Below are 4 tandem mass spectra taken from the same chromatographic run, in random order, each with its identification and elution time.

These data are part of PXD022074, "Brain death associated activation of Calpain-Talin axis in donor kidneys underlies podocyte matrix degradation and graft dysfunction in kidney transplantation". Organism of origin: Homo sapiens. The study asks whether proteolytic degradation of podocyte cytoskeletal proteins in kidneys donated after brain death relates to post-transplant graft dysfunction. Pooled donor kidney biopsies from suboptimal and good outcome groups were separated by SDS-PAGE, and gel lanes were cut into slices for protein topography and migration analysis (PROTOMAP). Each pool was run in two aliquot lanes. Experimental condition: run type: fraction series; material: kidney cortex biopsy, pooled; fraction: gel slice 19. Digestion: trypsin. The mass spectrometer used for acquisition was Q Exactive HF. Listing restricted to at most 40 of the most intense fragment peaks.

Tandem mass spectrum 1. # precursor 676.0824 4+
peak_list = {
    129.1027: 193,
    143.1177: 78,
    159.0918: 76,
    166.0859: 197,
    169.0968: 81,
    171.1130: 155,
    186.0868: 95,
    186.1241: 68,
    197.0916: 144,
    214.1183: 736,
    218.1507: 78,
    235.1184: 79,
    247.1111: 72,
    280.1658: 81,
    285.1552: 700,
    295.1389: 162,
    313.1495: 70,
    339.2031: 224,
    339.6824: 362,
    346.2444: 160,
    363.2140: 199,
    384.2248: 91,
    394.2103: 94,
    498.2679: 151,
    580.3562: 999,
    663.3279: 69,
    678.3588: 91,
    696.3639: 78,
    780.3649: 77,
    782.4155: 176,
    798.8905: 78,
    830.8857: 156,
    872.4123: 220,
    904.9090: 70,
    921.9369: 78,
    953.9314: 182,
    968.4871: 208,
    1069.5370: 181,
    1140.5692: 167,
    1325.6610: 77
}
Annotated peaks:
- y5, 580.3562
- b2, 214.1183
- b3, 285.1552
- y6-NH3^2, 339.6824
- y8, 968.4871
- int(PHK), 363.2140
- y1-H2O, 129.1027
- y17^2, 953.9314
- y9, 1069.5370
- y7, 782.4155
- y10, 1140.5692
- int(NPT-H2O), 295.1389
- y3, 346.2444
- y15^2, 830.8857
- int(AV), 171.1130
- b5, 498.2679
- b2-NH3, 197.0916
- int(NA), 186.0868
- b7-H2O, 678.3588
- b4, 384.2248
- int(PH), 235.1184
- int(AV-CO), 143.1177
- y15-CH4SO^2, 798.8905
- y17-CH4SO^2, 921.9369
- b7, 696.3639
- y2, 218.1507
- y14^2, 780.3649
- y12, 1325.6610
- imm. W, 159.0918
- int(VM(ox)), 247.1111
- int(NPT), 313.1495
- y12^2, 663.3279
- a2, 186.1241
Sequence: VNAVNPTVVM(ox)TSM(ox)GQATWSDPHKAK - confident
RT (min): 37.3

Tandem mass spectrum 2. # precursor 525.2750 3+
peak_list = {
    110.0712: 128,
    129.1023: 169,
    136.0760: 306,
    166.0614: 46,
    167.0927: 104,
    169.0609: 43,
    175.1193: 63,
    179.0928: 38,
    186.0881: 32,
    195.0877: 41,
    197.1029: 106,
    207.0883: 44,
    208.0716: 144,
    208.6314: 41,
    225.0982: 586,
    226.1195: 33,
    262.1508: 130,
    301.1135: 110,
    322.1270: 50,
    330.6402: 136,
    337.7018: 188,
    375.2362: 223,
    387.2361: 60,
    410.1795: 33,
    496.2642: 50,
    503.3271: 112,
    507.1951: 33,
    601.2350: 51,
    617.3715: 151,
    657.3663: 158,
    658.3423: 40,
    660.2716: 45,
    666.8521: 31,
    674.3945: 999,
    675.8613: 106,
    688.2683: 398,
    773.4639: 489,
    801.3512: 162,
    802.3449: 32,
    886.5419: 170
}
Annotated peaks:
- y6, 674.3945
- b2, 225.0982
- y7, 773.4639
- b6, 688.2683
- imm. Y, 136.0760
- y3, 375.2362
- y6^2, 337.7018
- y8, 886.5419
- b7, 801.3512
- y6-NH3, 657.3663
- y5, 617.3715
- y2, 262.1508
- imm. H, 110.0712
- y4, 503.3271
- int(GQD), 301.1135
- a2, 197.1029
- int(HG-CO), 167.0927
- y1, 175.1193
- y7^2, 387.2361
- y13^3, 496.2642
- a6, 660.2716
- b2-H2O, 207.0883
- int(HG), 195.0877
- b4, 410.1795
- b5-H2O, 507.1951
- int(GQ), 186.0881
- y12-NH3^2, 666.8521
Sequence: SHGQDYLVGNKLSR - confident
RT (min): 31.7

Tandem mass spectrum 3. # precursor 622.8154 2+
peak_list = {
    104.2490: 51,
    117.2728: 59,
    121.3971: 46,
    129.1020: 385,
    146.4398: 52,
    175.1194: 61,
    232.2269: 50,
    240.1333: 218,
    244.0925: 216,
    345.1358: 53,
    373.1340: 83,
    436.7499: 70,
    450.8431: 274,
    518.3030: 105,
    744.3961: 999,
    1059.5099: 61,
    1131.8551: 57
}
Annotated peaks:
- y6, 744.3961
- b3, 244.0925
- y4, 518.3030
- b4, 373.1340
- y7^2, 436.7499
- y1, 175.1194
Sequence: AGDEKPEKSQR - confident
RT (min): 17.3

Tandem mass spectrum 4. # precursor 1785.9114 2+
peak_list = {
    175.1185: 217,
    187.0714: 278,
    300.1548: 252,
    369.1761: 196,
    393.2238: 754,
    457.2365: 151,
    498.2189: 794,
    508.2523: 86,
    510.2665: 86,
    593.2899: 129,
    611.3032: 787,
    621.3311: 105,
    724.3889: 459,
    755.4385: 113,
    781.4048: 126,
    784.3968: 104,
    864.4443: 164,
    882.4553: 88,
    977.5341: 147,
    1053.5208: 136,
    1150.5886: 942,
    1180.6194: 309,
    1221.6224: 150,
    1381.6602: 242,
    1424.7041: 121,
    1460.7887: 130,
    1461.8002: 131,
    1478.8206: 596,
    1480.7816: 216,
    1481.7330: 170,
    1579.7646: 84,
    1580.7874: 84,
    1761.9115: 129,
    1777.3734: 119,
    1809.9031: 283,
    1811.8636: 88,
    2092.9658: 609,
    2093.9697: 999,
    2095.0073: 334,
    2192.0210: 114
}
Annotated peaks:
- y19 isotope, 2093.9697
- y10, 1150.5886
- b5, 498.2189
- b6, 611.3032
- y3, 393.2238
- y19, 2092.9658
- b15, 1478.8206
- b7, 724.3889
- b12, 1180.6194
- y16, 1809.9031
- int(GE), 187.0714
- int(LGE), 300.1548
- y12, 1381.6602
- y1, 175.1185
- y28^2, 1480.7816
- b4, 369.1761
- b9-H2O, 864.4443
- y11, 1221.6224
- b10-H2O, 977.5341
- y9, 1053.5208
- b15-NH3, 1461.8002
- b15-H2O, 1460.7887
- b18, 1761.9115
- b6-H2O, 593.2899
- b8, 781.4048
- prec-NH3^2, 1777.3734
- y5, 621.3311
- y6, 784.3968
- b9, 882.4553
- y4, 508.2523
- b31-H2O^2, 1580.7874
Sequence: (pyro)-QSLGELIGTLNAAKVPADTEVVC(cam)APPTAYIDFAR - confident
RT (min): 78.7